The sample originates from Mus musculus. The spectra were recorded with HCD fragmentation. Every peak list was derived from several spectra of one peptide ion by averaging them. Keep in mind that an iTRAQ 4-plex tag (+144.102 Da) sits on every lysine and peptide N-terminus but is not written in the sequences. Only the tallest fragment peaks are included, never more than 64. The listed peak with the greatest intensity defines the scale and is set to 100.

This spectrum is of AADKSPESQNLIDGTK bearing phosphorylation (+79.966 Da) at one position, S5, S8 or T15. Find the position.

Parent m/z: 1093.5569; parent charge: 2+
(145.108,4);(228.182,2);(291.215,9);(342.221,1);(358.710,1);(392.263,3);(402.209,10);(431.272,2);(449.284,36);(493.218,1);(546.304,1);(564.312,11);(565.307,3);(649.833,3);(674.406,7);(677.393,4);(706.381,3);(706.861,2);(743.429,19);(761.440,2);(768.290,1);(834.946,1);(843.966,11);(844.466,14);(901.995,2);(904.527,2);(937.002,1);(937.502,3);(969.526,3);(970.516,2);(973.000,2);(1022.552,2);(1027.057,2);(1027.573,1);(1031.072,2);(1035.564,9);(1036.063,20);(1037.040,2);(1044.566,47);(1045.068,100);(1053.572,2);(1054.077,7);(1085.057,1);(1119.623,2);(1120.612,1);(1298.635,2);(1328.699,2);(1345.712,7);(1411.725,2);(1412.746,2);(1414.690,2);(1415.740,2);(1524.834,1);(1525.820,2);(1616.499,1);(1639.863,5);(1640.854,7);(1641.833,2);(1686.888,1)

The site that agrees with y9 at 1119.623 and y11 at 1345.712 is S5 and not S8. Modification at S5 explains y3 at 449.284, y4 at 564.312 and y11 at 1345.712; modification at T15 does not. The residue carrying it is S5: AADKS(+79.97)PESQNLIDGTK.

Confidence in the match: very strong, 99%
Explained peaks: 145.108 -> cleaved tag, 291.215 -> y1, 392.263 -> y2, 402.209 -> b3, 431.272 -> y3-H2O, 449.284 -> y3, 546.304 -> y4-H2O, 564.312 -> y4, 565.307 -> y4 13C, 649.833 -> b10-H3PO4 2+, 674.406 -> b4, 677.393 -> y5, 706.381 -> b11-H3PO4 2+, 743.429 -> b5-H3PO4, 843.966 -> y13-H3PO4 2+, 844.466 -> y13-H3PO4 2+ 13C, 904.527 -> y7, 937.002 -> y15-H3PO4 2+, 937.502 -> y15-H3PO4 2+ 13C, 969.526 -> b7-H3PO4, 970.516 -> b7-H3PO4 13C, 1044.566 -> parent-H3PO4 2+, 1045.068 -> parent-H3PO4 2+ 13C, 1085.057 -> parent-NH3 2+, 1119.623 -> y9, 1120.612 -> y9 13C, 1328.699 -> y11-NH3, 1345.712 -> y11, 1411.725 -> b11-H3PO4, 1412.746 -> b11-H3PO4 13C, 1524.834 -> b12-H3PO4, 1525.820 -> b12-H3PO4 13C, 1639.863 -> b13-H3PO4, 1640.854 -> b13-H3PO4 13C, 1641.833 -> b13-H3PO4 13C2